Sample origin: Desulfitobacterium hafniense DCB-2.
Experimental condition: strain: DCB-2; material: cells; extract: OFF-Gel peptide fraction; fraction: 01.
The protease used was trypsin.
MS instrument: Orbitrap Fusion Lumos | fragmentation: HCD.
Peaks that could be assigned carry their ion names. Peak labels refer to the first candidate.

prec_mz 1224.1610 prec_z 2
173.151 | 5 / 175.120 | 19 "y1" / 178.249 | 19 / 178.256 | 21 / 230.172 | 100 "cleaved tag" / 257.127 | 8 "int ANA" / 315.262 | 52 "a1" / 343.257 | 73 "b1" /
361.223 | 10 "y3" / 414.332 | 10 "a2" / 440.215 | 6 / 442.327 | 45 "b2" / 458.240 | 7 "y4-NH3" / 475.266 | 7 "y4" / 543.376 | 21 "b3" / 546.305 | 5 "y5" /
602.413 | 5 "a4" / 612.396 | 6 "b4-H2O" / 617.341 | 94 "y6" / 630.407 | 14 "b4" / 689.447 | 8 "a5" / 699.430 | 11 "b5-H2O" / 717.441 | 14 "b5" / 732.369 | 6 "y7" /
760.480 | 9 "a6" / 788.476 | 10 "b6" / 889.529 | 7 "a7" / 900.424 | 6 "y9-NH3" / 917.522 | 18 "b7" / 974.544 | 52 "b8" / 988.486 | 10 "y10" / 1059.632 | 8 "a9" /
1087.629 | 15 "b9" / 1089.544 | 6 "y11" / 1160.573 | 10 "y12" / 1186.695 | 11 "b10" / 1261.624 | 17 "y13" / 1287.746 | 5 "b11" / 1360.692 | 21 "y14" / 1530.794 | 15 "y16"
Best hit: [+229.1629]-IVTSSAEGIVTATANADAANVSR
Confidence: confident
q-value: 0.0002 | From protein: Flagellar hook-associated protein 2 (Dhaf_4166, B8FTT2) | Location: 75-97 | Organism: Desulfitobacterium hafniense | Neutral mass: 2446.307 Da | Stretches of unproven order: A14-A16, V21-S22